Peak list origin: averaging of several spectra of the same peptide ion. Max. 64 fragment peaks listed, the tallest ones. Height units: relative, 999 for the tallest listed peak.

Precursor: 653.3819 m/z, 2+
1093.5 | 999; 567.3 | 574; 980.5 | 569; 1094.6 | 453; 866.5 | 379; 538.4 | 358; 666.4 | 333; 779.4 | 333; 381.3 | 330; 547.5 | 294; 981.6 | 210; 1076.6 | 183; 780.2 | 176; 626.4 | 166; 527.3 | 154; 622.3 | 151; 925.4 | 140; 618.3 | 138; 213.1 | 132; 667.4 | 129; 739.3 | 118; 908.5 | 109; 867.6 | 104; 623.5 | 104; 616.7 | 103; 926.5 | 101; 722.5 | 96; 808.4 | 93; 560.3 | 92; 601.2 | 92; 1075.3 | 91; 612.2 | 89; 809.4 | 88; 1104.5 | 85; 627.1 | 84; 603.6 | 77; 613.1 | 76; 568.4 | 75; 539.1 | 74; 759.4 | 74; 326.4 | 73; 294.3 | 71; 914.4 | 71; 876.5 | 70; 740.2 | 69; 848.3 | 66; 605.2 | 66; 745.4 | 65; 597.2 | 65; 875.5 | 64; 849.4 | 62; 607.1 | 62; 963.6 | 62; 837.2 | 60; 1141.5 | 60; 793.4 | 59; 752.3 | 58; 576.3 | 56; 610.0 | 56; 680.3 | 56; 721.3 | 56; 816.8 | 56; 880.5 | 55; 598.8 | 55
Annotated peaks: {"y2 +FK": 294.3, "y3 +S": 381.3, "y4 +W": 567.3, "y5 +V": 666.4, "y6 +I": 779.4, "y7 +S": 866.5, "y8 +N": 980.5, "y9 +I": 1093.5, "y9++": 547.5, "b2 +LV": 213.1, "b5 +INS": 527.3, "b8 +IVW": 925.4, "y9-NH3": 1076.6, "y9-H2O++": 538.4, "b6-H2O": 622.3, "b7-NH3": 722.5, "b8-NH3": 908.5, "y4 M+1": 568.4, "y5 M+1": 667.4, "y7 M+1": 867.6, "b8 M+1": 926.5, "y8 M+1": 981.6, "y9 M+1": 1094.6}
Top candidate: LVINSIVWSFK 99%
Modifications: none; Chemical formula: C64H100N14O15; Source protein: Exportin-1 (xpo1, P14068)

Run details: Organism: Schizosaccharomyces pombe. Fragmentation | CID. Fragment tolerance: 0.5 m/z.